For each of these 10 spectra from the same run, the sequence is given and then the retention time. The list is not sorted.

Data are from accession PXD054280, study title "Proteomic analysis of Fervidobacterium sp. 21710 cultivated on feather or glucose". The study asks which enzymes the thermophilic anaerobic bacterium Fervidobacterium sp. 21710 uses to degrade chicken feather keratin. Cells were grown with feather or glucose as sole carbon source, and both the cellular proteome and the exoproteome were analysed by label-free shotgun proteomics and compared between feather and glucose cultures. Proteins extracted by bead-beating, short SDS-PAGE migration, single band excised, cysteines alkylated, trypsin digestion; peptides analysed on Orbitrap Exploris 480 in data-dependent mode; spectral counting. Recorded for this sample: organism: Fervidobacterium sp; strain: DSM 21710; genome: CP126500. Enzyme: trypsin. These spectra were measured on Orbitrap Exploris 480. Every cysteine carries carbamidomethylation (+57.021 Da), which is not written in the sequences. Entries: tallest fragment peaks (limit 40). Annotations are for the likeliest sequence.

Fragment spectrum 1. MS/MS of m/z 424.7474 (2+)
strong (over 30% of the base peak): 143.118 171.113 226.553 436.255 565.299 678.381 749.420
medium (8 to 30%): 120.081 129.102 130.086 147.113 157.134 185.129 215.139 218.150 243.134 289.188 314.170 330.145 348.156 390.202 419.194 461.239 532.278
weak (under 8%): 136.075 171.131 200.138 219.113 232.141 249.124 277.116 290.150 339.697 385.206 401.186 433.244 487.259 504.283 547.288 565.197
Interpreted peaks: 147.113 = y1, 218.150 = y2, 289.188 = y3, 436.255 = y4, 565.299 = y5, 678.381 = y6, 339.697 = y6²⁺, 749.420 = y7, 171.113 = b2, 129.102 = y1-H2O, 130.086 = y1-NH3, 200.138 = y2-H2O, 547.288 = y5-H2O, 143.118 = a2, 157.134 = int(AL-CO), 185.129 = int(AL), 215.139 = int(LE-CO), 219.113 = int(FA), 243.134 = int(LE), 249.124 = int(EF-CO), 277.116 = int(EF), 290.150 = int(FAA), 314.170 = int(ALE), 330.145 = int(EFA-H2O), 348.156 = int(EFA), 390.202 = int(LEF), 419.194 = int(EFAA), 461.239 = int(ALEF), 120.081 = immonium F
Rank 1: VALEFAAK
Confidence: 99%
Also possible: nothing close
RT: 44.4 min

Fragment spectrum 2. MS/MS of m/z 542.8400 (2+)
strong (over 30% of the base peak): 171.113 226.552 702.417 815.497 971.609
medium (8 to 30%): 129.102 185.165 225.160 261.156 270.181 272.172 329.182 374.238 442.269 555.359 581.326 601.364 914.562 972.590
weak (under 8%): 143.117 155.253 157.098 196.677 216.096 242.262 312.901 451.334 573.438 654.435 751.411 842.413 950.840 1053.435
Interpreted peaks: 261.156 = y2, 374.238 = y3, 601.364 = y5, 702.417 = y6, 815.497 = y7, 914.562 = y8, 171.113 = b2, 270.181 = b3, 129.102 = y1-H2O, 581.326 = b6-NH3, 143.117 = a2, 157.098 = int(GV), 216.096 = int(TN), 329.182 = int(ITN), 442.269 = int(ITNL)
Rank 1: IGVITNLLNK
Confidence: 99%
Also possible: nothing close
RT: 68.2 min

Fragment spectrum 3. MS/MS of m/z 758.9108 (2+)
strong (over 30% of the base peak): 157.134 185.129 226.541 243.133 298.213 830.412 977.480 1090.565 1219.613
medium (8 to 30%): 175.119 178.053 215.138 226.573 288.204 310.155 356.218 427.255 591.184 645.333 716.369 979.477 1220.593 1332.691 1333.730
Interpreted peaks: 175.119 = y1, 288.204 = y2, 645.333 = y5, 716.369 = y6, 830.412 = y7, 977.480 = y8, 1090.565 = y9, 1219.613 = y10, 1332.691 = y11, 185.129 = b2, 298.213 = b3, 427.255 = b4, 157.134 = a2, 215.138 = int(LE-CO), 243.133 = int(LE), 356.218 = int(LLE)
Rank 1: ALLELFNANNEIR
Confidence: 99%
Also possible: nothing close
RT: 83.8 min

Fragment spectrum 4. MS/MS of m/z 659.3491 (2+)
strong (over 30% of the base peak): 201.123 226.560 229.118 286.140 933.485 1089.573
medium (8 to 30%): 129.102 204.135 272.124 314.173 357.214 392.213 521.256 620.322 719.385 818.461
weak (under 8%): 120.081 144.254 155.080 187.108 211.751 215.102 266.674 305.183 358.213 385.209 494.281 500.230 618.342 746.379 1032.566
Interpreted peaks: 204.135 = y2, 305.183 = y3, 392.213 = y4, 521.256 = y5, 620.322 = y6, 719.385 = y7, 818.461 = y8, 933.485 = y9, 1032.566 = y10, 1089.573 = y11, 229.118 = b2, 286.140 = b3, 385.209 = b4, 500.230 = b5, 129.102 = y1-H2O, 187.108 = y2-NH3, 201.123 = a2, 357.214 = a4, 215.102 = int(VD), 272.124 = int(GVD), 314.173 = int(VDV)
Rank 1: DLGVDVVVESTGK
Confidence: 99%
Also possible: nothing close
RT: 66.8 min

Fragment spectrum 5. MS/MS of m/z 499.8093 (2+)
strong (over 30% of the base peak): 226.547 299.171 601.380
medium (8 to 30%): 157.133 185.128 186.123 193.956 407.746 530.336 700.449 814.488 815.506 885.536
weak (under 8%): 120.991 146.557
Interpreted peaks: 530.336 = y4, 601.380 = y5, 700.449 = y6, 814.488 = y7, 407.746 = y7²⁺, 885.536 = y8, 185.128 = b2, 299.171 = b3, 157.133 = a2
Rank 1: LANVAINRK
Confidence: 99%
Also possible: nothing close
RT: 18.4 min

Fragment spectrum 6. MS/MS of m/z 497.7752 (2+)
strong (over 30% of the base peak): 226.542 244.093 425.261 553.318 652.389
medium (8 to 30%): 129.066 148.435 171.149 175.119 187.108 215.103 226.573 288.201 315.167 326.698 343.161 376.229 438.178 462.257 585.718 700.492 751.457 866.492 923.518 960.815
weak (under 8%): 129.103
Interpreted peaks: 175.119 = y1, 288.201 = y2, 425.261 = y3, 553.318 = y4, 652.389 = y5, 326.698 = y5²⁺, 751.457 = y6, 376.229 = y6²⁺, 866.492 = y7, 923.518 = y8, 462.257 = y8²⁺, 129.066 = b2, 244.093 = b3, 343.161 = b4, 315.167 = a4, 187.108 = int(DV-CO), 215.103 = int(DV)
Rank 1: AGDVVQHLR
Confidence: 99%
Also possible: nothing close
RT: 25.5 min

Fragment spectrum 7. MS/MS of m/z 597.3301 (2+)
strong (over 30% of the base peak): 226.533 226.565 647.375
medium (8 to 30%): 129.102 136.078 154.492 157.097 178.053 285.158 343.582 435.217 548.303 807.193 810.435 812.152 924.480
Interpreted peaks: 435.217 = y4, 548.303 = y5, 647.375 = y6, 810.435 = y7, 924.480 = y8, 157.097 = b2, 129.102 = a2, 285.158 = int(GIN), 136.078 = immonium Y
Rank 1: VGINYVLSNSK
Confidence: 99%
Also possible: nothing close
RT: 51.9 min

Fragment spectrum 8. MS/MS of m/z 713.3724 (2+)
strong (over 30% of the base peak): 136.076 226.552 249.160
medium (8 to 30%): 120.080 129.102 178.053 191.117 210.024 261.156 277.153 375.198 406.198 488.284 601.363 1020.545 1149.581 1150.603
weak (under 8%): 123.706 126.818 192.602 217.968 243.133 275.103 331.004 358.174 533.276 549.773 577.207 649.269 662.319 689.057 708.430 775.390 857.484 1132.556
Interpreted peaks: 261.156 = y2, 375.198 = y3, 488.284 = y4, 601.363 = y5, 857.484 = y7, 1020.545 = y8, 1149.581 = y9, 277.153 = b2, 406.198 = b3, 129.102 = y1-H2O, 358.174 = y3-NH3, 1132.556 = y9-NH3, 249.160 = a2, 243.133 = int(LE), 136.076 = immonium Y
Rank 1: YLEYQQLINNK
Confidence: 99%
Also possible: nothing close
RT: 61.1 min

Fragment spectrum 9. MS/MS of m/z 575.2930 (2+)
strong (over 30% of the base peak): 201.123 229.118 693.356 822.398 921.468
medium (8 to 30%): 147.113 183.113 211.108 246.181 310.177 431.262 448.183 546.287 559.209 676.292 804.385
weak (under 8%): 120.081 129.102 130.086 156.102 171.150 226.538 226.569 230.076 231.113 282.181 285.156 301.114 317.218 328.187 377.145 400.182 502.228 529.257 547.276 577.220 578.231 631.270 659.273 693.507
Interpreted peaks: 147.113 = y1, 246.181 = y2, 317.218 = y3, 431.262 = y4, 546.287 = y5, 693.356 = y6, 822.398 = y7, 921.468 = y8, 229.118 = b2, 328.187 = b3, 129.102 = y1-H2O, 130.086 = y1-NH3, 529.257 = y5-NH3, 804.385 = y7-H2O, 211.108 = b2-H2O, 310.177 = b3-H2O, 201.123 = a2, 230.076 = int(DN), 285.156 = int(NAV), 301.114 = int(DNA), 377.145 = int(FDN), 400.182 = int(DNAV), 448.183 = int(FDNA), 120.081 = immonium F
Rank 1: EVVEFDNAVK
Confidence: 99%
Also possible: nothing close
RT: 45.6 min

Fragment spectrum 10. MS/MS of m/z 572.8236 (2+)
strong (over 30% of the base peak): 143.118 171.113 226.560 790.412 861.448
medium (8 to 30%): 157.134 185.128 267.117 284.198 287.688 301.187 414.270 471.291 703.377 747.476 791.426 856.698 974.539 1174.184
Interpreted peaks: 414.270 = y4, 471.291 = y5, 703.377 = y7, 790.412 = y8, 861.448 = y9, 974.539 = y10, 171.113 = b2, 284.198 = b3, 143.118 = a2, 157.134 = int(IA-CO), 185.128 = int(IA)
Rank 1: AVIASTMGPGIK
Confidence: 99%
Also possible: nothing close
RT: 43.6 min